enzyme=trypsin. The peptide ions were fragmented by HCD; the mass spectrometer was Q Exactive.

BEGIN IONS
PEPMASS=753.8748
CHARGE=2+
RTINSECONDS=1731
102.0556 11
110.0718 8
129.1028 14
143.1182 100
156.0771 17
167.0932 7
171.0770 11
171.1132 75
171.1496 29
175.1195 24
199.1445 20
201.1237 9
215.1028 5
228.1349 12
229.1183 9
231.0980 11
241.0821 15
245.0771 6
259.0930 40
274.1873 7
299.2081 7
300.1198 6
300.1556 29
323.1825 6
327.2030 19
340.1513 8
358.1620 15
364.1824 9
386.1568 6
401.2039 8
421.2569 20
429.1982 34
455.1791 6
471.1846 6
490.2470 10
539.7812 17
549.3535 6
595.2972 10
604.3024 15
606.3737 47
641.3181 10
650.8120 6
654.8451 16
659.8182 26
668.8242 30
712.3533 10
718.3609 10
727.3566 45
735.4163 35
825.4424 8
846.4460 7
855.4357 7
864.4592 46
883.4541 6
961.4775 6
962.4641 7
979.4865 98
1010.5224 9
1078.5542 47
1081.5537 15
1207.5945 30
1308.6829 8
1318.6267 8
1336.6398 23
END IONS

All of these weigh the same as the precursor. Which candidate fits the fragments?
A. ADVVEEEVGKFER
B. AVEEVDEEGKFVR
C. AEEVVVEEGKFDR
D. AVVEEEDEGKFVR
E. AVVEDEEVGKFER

Candidate B: AVEEVDEEGKFVR. Matched b and y ions per candidate: 4 for A, 19 for B, 7 for C, 12 for D and 7 for E.

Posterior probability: 0.99
Interpreted peaks: 102.0556 -> immonium E; 143.1182 -> a2; 171.1132 -> b2; 175.1195 -> y1; 201.1237 -> internal VE-CO; 215.1028 -> internal VD; 229.1183 -> internal VE; 231.0980 -> internal EE-CO; 241.0821 -> internal EE-H2O; 245.0771 -> internal DE; 259.0930 -> internal EE; 274.1873 -> y2; 300.1556 -> b3; 340.1513 -> internal VEE-H2O; 358.1620 -> internal VEE; 401.2039 -> a4; 421.2569 -> y3; 429.1982 -> b4; 490.2470 -> y8²⁺; 539.7812 -> y9²⁺; 549.3535 -> y4; 595.2972 -> y10-H2O²⁺; 604.3024 -> y10²⁺; 606.3737 -> y5; 659.8182 -> y11-H2O²⁺; 668.8242 -> y11²⁺; 718.3609 -> y12²⁺; 735.4163 -> y6; 846.4460 -> y7-H2O; 864.4592 -> y7; 961.4775 -> y8-H2O; 962.4641 -> y8-NH3; 979.4865 -> y8; 1078.5542 -> y9; 1207.5945 -> y10; 1318.6267 -> y11-H2O; 1336.6398 -> y11